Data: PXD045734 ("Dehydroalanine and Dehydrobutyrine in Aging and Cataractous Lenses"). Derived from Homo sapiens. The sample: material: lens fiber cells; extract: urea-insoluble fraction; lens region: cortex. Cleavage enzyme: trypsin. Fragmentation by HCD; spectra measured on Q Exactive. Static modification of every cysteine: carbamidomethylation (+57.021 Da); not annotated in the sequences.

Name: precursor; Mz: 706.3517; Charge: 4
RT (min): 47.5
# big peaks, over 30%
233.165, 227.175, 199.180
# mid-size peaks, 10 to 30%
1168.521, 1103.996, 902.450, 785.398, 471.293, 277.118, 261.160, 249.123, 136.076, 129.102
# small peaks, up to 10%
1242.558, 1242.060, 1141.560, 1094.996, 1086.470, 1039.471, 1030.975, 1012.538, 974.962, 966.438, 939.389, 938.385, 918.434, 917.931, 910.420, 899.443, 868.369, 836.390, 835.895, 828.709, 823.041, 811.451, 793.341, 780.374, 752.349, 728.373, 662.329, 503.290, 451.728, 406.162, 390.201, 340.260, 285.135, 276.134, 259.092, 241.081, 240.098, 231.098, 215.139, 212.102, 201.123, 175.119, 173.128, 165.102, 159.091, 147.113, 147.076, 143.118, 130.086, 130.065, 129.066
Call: IIIFEQ(deam)ENFQGHSHELNGPCPNLK
Certainty: low, 55%
Other candidates: IIIFEQENFQGHSHELNGPCPNLK at M+1, very low, 35%
Protein match: Beta-crystallin B2 (CRYBB2, P43320)
Explained peaks under the best match: {"y(1)": 147.113, "y(4)": 471.293, "y(6)": 728.373, "y(7)": 785.398, "y(8)": 899.443, "y(9)": 1012.538, "y(10)": 1141.560, "y(14)++": 780.374, "y(16)++": 917.931, "y(17)++": 974.962, "y(18)++": 1039.471, "y(19)++": 1103.996, "y(20)++": 1168.521, "y(21)++": 1242.060, "b(2)": 227.175, "b(3)": 340.260, "y(1)-H2O": 129.102, "y(1)-NH3": 130.086, "y(15)-NH3++": 835.895, "y(17)-NH3++": 966.438, "y(18)-NH3++": 1030.975, "y(19)-H2O++": 1094.996, "a(2)": 199.180, "internal PN": 212.102, "internal EQ(deam)-CO": 231.098, "internal IF-CO": 233.165, "internal EQ(deam)-H2O": 241.081, "internal FE-CO": 249.123, "internal EQ(deam)": 259.092, "internal IF": 261.160, "internal FQ": 276.134, "internal FE": 277.118, "internal IFE": 390.201, "internal FEQ(deam)": 406.162, "internal IIFE": 503.290, "y(15)-NH3++ M+1": 836.390, "y(16)++ M+1": 918.434, "y(21)++ M+1": 1242.558}